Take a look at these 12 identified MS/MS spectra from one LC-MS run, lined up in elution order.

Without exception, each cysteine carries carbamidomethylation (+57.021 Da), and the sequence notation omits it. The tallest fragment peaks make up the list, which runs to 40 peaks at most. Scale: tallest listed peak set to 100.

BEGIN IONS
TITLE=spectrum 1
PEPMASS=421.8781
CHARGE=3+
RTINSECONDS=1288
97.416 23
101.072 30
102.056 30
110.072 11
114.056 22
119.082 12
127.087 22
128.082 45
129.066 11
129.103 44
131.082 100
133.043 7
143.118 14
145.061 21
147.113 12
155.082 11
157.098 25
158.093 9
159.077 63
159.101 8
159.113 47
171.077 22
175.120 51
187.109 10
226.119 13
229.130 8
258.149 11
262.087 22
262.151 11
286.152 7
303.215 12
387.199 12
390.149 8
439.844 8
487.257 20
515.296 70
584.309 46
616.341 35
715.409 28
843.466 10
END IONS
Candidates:
#1 SATCQVTPDRK selected as M+1 (0.99)
Modifications: only the fixed ones
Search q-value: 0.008
From protein: Stabilin-1 (Stab1, Q8R4Y4)
Organism: Mus musculus
Measured neutral mass: 1262.612 Da (M+1 peak)
Peak annotations:
131.08 → a2
515.30 → y4
159.08 → b2
129.10 → y1-H2O
616.34 → y5
101.07 → imm Q
715.41 → y6
147.11 → y1
303.22 → y2
258.15 → y4++
843.47 → y7
133.04 → imm C(cam)

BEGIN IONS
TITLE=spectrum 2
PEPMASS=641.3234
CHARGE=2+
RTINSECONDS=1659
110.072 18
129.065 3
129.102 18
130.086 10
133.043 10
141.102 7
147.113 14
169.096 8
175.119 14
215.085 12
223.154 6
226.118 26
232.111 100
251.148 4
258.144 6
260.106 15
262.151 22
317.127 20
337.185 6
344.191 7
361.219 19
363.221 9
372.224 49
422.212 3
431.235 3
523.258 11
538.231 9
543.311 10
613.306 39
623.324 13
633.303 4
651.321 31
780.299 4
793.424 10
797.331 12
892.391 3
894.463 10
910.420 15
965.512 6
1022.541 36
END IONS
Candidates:
#1 CVGATGHNIPQK (0.99)
Modifications: only the fixed ones
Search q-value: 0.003
Measured neutral mass: 1280.632 Da
Peak annotations:
232.11 → a2
372.22 → y3
1022.54 → y10
226.12 → int PQ
317.13 → b3
110.07 → imm H
129.10 → y1-H2O
260.11 → b2
910.42 → b9
147.11 → y1
797.33 → b8
130.09 → y1-NH3
133.04 → a1
793.42 → y7
894.46 → y8
258.14 → y2-NH3
965.51 → y9
780.30 → b8-NH3
422.21 → int GHNI
129.07 → int GA

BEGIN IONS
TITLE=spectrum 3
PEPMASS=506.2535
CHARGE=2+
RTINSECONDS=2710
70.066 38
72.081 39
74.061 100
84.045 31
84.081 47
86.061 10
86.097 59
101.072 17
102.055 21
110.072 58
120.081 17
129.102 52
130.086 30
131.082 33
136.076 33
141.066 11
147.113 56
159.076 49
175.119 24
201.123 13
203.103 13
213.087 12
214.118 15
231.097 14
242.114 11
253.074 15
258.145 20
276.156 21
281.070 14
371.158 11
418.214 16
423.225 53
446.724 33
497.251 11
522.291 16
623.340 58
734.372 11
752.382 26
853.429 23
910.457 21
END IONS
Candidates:
#1 TGTETVFEK (0.99)
Modifications: none
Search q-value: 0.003
From protein: Musculoskeletal embryonic nuclear protein 1 (Mustn1, Q99JI1)
Organism: Mus musculus
Measured neutral mass: 1010.492 Da
Peak annotations:
74.06 → a1
623.34 → y5
147.11 → y1
423.23 → y3
129.10 → y1-H2O
159.08 → b2
84.08 → imm K-NH3
72.08 → imm V
446.72 → y8-H2O++
131.08 → a2
84.05 → imm E-H2O
130.09 → y1-NH3
752.38 → y6
853.43 → y7
276.16 → y2
910.46 → y8
102.06 → imm E
258.15 → y2-H2O
120.08 → imm F
522.29 → y4
418.21 → y7-H2O++
231.10 → int TE
203.10 → int TE-CO
201.12 → int TV
213.09 → int TE-H2O
141.07 → b2-H2O
242.11 → b3-H2O
734.37 → y6-H2O
497.25 → precursor-H2O++
371.16 → b4-H2O

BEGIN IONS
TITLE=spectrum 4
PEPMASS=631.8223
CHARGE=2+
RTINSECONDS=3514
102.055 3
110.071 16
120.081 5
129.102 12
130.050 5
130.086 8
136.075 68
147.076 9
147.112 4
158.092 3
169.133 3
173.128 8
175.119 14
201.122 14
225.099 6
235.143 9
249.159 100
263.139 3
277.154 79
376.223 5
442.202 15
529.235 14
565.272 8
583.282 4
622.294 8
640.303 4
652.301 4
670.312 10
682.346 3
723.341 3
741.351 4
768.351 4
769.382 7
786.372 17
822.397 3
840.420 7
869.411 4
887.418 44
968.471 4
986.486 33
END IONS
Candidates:
#1 IYVTGSLSHSAQ (0.99)
Modifications: none
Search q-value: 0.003
From protein: Vitronectin (Vtn, P29788)
Organism: Mus musculus
Measured neutral mass: 1261.630 Da
Peak annotations:
249.16 → a2
277.15 → b2
136.08 → imm Y
887.42 → y9
986.49 → y10
786.37 → y8
110.07 → imm H
442.20 → y4
529.24 → y5
201.12 → int VT
147.08 → y1
235.14 → int YV-CO
173.13 → int VT-CO
225.10 → int SH
376.22 → b3
130.05 → y1-NH3
869.41 → y9-H2O
968.47 → y10-H2O
263.14 → int YV

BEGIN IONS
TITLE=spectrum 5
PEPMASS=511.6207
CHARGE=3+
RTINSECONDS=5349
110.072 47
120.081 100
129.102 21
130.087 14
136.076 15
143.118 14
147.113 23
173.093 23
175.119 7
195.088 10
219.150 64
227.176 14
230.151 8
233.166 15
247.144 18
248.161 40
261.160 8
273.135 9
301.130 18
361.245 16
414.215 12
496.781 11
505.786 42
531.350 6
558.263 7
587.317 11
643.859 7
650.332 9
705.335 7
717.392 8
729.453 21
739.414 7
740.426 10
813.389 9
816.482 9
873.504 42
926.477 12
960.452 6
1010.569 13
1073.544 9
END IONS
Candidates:
#1 VFIYHGSPTGIITK (0.99)
Modifications: none
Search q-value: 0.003
From protein: Integrin alpha-6 (Itga6, Q61739)
Organism: Mus musculus
Measured neutral mass: 1531.840 Da
Peak annotations:
120.08 → imm F
219.15 → a2
110.07 → imm H
505.79 → y10++
873.50 → y9
248.16 → y2
147.11 → y1
729.45 → y7
129.10 → y1-H2O
301.13 → int YH
247.14 → b2
361.25 → y3
233.17 → int FI-CO
136.08 → imm Y
130.09 → y1-NH3
227.18 → int II
1010.57 → y10
414.22 → int IYH
496.78 → y10-H2O++
587.32 → y11++
195.09 → int HG
273.14 → int YH-CO
816.48 → y8
230.15 → y2-H2O
261.16 → int FI
717.39 → y13++
643.86 → y12++
531.35 → y5

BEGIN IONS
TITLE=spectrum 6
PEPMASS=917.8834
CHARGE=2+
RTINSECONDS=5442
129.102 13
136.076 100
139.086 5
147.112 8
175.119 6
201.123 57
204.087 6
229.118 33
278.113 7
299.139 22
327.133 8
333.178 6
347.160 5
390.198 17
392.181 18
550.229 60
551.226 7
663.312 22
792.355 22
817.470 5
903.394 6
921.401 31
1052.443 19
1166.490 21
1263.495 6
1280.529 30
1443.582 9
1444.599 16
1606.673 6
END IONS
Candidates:
#1 DIYYNNMEEICGGEK (0.99)
Modifications: only the fixed ones
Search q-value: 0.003
From protein: Atlastin-3 (Atl3, Q91YH5)
Organism: Mus musculus
Measured neutral mass: 1833.752 Da
Peak annotations:
136.08 → imm Y
550.23 → y5
201.12 → a2
229.12 → b2
921.40 → y8
1280.53 → y11
663.31 → y6
299.14 → int YY-CO
792.36 → y7
1166.49 → y10
1052.44 → y9
392.18 → b3
390.20 → y4
129.10 → y1-H2O
1443.58 → y12
327.13 → int YY
147.11 → y1
278.11 → int YN
333.18 → y3
1606.67 → y13
903.39 → y8-H2O
1263.50 → y11-NH3

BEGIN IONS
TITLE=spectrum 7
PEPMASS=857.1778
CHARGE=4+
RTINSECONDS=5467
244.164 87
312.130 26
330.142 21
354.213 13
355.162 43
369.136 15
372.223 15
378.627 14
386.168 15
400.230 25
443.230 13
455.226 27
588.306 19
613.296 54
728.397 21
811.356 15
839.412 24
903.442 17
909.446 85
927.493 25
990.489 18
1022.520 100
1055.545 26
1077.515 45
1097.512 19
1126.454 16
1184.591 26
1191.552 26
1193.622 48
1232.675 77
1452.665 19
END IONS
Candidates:
#1 KGSPDQPQALPLPEQAQEQAQEQAQEQVQPK (0.90)
Modifications: none
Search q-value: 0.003
From protein: Apolipoprotein A-IV (Apoa4, P06728)
Organism: Mus musculus
Measured neutral mass: 3424.682 Da
Peak annotations:
1022.52 → b10
244.16 → y2
909.45 → b9
1232.68 → b12
613.30 → b6
355.16 → int PEQ
455.23 → b9++
1055.55 → y9
1184.59 → y10
927.49 → y8
839.41 → y7-NH3
728.40 → y6
1097.51 → y19++
372.22 → y3
386.17 → int QEQ
354.21 → y3-H2O

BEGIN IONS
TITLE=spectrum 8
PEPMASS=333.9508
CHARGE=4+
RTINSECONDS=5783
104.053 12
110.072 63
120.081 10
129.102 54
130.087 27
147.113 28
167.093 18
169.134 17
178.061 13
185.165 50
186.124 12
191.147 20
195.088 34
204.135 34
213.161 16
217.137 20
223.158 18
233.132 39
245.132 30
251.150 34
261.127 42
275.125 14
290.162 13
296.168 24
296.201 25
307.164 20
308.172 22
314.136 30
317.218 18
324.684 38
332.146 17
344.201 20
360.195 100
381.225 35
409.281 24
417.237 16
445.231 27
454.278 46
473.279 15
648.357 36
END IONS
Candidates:
#1 M[Oxidation]IVIVLGHHLGK (0.99)
Modifications: oxidation on M1
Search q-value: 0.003
Measured neutral mass: 1331.774 Da
Peak annotations:
360.20 → b3
110.07 → imm H
129.10 → y1-H2O
185.17 → int IV-CO
454.28 → y4
261.13 → b2
233.13 → a2
324.68 → y6++
648.36 → y6
381.23 → y7++
251.15 → int HL
195.09 → int GH
204.14 → y2
147.11 → y1
130.09 → y1-NH3
445.23 → int LGHH
409.28 → b4-CH4SO
296.17 → y5++
308.17 → int LGH
167.09 → int GH-CO
317.22 → y3
332.15 → int GHH
213.16 → int IV
473.28 → b4
275.13 → int HH
104.05 → imm M
186.12 → y2-H2O

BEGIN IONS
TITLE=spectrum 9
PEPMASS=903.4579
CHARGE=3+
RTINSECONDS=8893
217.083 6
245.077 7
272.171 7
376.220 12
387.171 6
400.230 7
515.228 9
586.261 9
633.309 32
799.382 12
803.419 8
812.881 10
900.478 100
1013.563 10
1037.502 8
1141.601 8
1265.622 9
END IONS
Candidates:
#1 PGSHSQQTTLLDLMDALPSSGPVTQK (0.90)
Modifications: none
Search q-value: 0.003
From protein: Epsin-2 (Epn2, Q8CHU3)
Organism: Mus musculus
Measured neutral mass: 2707.352 Da
Peak annotations:
900.48 → y9
633.31 → b12++
376.22 → y3
1013.56 → y10
812.88 → b15++
1265.62 → b12
803.42 → y8
1037.50 → b10

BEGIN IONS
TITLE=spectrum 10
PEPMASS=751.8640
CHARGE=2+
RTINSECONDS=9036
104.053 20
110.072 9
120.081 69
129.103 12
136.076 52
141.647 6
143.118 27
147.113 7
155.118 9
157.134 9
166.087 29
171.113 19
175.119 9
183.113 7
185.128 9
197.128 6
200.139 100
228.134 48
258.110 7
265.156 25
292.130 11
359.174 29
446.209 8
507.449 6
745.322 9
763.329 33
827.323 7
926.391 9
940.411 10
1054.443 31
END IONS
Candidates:
#1 NLMSSTEYQIAVF (0.99)
Modifications: none
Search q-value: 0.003
From protein: Collagen alpha-1(XIV) chain (Col14a1, Q80X19)
Organism: Mus musculus
Measured neutral mass: 1501.713 Da
Peak annotations:
200.14 → a2
120.08 → imm F
136.08 → imm Y
228.13 → b2
763.33 → b7
1054.44 → b9
166.09 → y1
359.17 → b3
143.12 → int AV-CO
265.16 → y2
104.05 → imm M
171.11 → int AV
292.13 → int YQ
745.32 → b7-H2O
157.13 → int IA-CO
926.39 → b8
185.13 → int IA
446.21 → b4

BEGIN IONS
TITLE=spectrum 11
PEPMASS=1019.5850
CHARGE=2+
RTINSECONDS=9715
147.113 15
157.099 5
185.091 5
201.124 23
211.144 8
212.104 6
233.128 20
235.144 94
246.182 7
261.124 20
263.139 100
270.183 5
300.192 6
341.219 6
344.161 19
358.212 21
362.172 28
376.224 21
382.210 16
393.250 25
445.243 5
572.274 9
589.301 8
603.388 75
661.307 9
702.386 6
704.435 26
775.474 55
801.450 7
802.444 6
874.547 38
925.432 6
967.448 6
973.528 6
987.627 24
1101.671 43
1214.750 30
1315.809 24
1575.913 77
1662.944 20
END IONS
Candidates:
#1 YVLSPYTLNLVATPLFVK (0.99)
Modifications: none
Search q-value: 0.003
Measured neutral mass: 2037.155 Da
Peak annotations:
263.14 → b2
235.14 → a2
1575.91 → y14
603.39 → y5
775.47 → y7
1101.67 → y10
874.55 → y8
1214.75 → y11
362.17 → int PYT
704.44 → y6
393.25 → y3
1315.81 → y12
987.63 → y9
201.12 → int LS
376.22 → b3
358.21 → b3-H2O
1662.94 → y15
261.12 → int PY
233.13 → int PY-CO
344.16 → int PYT-H2O
147.11 → y1
211.14 → int PL
589.30 → int PYTLN
246.18 → y2
702.39 → int PYTLNL
300.19 → int VLS
341.22 → int LNL
445.24 → b4-H2O
157.10 → int SP-CO
185.09 → int SP

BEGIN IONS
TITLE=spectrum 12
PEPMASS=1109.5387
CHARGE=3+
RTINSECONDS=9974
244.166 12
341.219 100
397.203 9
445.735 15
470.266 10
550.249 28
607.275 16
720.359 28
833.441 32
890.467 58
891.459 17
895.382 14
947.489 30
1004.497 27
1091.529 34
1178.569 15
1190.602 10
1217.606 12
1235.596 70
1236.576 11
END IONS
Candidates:
#1 NITDYLIEEVSAEEEELLGSSGGPPPEEPPK selected as M+1 (0.90)
Modifications: none
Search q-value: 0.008
From protein: Serrate RNA effector molecule homolog (Srrt, Q99MR6)
Organism: Mus musculus
Measured neutral mass: 3325.594 Da (M+1 peak)
Peak annotations:
341.22 → y3
1235.60 → y13
890.47 → y8
1091.53 → b9
833.44 → b7
947.49 → y9
550.25 → int PPPEE
720.36 → b6
1004.50 → y10
607.28 → b5
1178.57 → y12
445.74 → y8++
244.17 → y2
1190.60 → b10
470.27 → y4
397.20 → y7++

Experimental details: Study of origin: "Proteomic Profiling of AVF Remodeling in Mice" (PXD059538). The specimen is from Mus musculus. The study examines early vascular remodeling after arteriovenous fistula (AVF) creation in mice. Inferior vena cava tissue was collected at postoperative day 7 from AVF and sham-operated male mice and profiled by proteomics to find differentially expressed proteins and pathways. Saline-perfused IVC tissue flash-frozen, lysed in RIPA buffer, homogenized on ice, enzymatically digested; LC-MS/MS on Q Exactive HF. Recorded for this sample: material: inferior vena cava tissue; time: postoperative day 7. Cleaved with trypsin. Acquisition instrument: Q Exactive HF.